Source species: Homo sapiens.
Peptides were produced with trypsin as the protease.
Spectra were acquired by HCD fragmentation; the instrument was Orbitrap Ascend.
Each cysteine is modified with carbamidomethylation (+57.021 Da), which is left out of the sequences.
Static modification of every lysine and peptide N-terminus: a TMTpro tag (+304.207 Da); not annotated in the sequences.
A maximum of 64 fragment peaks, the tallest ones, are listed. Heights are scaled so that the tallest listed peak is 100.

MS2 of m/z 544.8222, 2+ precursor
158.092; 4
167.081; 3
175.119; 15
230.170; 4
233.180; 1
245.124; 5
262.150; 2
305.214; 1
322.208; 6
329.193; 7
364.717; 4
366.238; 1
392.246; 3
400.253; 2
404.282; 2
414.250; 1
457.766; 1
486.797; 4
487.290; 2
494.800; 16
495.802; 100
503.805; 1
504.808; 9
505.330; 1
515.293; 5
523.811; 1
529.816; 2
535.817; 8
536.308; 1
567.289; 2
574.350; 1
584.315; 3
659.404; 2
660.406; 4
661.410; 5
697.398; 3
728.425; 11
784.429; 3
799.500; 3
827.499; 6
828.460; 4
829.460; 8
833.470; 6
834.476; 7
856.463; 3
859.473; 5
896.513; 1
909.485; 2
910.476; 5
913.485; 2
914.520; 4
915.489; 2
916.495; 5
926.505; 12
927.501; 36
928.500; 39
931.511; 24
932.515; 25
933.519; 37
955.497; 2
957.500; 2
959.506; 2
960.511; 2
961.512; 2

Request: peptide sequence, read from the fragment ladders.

Precursor m/z 544.8222, charge 2+, neutral mass 1087.630 Da.

y fragments, read from the C-terminus, starting with one water and one proton (19.018):
y1 175.119: +156.101 = R
y2 262.150: +87.031 = S
y(n) 515.293: +253.143 = a gap consistent with P + R
y(n) 584.315: +69.022 = S(-18.01)
y(n) 697.398: +113.083 = L/I
Delta mass, final y ion to intact peptide (MH+): 391.24 = S with the terminal +304.21

b series | from N-terminus | start H+ (1.007):
b1 392.246: +391.239 = S with the terminal +304.21
b2 505.330: +113.084 = L/I
b3 574.350: +69.020 = S(-18.01)
b5 728.425: +154.075 = a gap consistent with G + P
b6 827.499: +99.074 = V
b7 914.520: +87.021 = S
Gap between the last b ion and the whole peptide (MH+, less water): 156.11 = R

That gives SLS[-18.0106][154.075 Da]VSR; these steps do not settle the rest. I and L are not distinguished.

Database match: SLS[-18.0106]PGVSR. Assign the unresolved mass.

154.075 = PG (calculated 154.074)
Total: 1087.631 Da calculated, 1087.630 Da from the precursor.

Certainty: very likely
Annotated peaks: {"y(1)": 175.119, "b(5)": 728.425, "p-18^2+": 535.817, "b(6)": 827.499, "y(2)-17": 245.124, "y(5)": 515.293, "y(1)-17": 158.092, "b(7)": 914.520, "b(1)": 392.246, "a(6)": 799.500, "y(6)": 584.315, "y(7)": 697.398, "y(6)-17": 567.289, "y(2)": 262.150, "b(3)": 574.350, "cleaved tag": 305.214, "b(7)-18": 896.513, "p-17^2+": 536.308, "b(2)": 505.330}